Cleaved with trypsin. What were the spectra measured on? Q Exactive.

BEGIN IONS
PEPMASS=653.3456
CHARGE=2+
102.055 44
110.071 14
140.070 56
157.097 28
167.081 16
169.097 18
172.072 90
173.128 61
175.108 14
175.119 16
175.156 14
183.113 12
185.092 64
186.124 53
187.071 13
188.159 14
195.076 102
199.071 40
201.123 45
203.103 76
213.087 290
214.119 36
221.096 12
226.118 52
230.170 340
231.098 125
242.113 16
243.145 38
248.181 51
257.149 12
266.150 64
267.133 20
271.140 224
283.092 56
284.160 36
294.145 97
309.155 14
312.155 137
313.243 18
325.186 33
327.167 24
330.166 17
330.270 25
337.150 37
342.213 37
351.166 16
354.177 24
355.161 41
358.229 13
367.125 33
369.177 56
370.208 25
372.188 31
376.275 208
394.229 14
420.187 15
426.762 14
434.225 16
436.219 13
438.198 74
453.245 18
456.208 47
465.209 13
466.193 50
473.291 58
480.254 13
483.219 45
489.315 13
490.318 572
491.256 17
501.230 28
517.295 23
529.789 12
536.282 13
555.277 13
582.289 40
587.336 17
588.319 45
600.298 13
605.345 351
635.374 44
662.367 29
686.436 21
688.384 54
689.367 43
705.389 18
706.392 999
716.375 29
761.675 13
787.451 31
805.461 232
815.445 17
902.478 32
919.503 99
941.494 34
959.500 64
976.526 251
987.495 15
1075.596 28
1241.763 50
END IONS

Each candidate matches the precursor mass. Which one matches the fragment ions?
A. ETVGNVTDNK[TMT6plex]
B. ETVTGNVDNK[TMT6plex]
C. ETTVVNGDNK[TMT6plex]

ETVGNVTDNK[TMT6plex] (A).

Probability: 0.99
Interpreted peaks:
102.06  a1
157.10  VG internal
172.07  GN internal
173.13  TV-CO internal
183.11  TV-H2O internal
186.12  NV-CO internal
201.12  TV internal
203.10  a2
213.09  b2-H2O
214.12  NV internal
230.17  tag ion
231.10  b2
271.14  VGN internal
312.16  b3-H2O
330.17  b3
369.18  b4-H2O
370.21  VGNV internal
372.19  TVGN internal
376.28  y1
394.23  y5-H2O++
473.29  y2-NH3
480.25  y7-NH3++
483.22  b5-H2O
490.32  y2
501.23  b5
529.79  y8-NH3++
582.29  b6-H2O
587.34  y3-H2O
588.32  y3-NH3
600.30  b6
605.35  y3
688.38  y4-H2O
689.37  y4-NH3
706.39  y4
787.45  y5-H2O
805.46  y5
902.48  y6-NH3
919.50  y6
959.50  y7-NH3
976.53  y7
1075.60  y8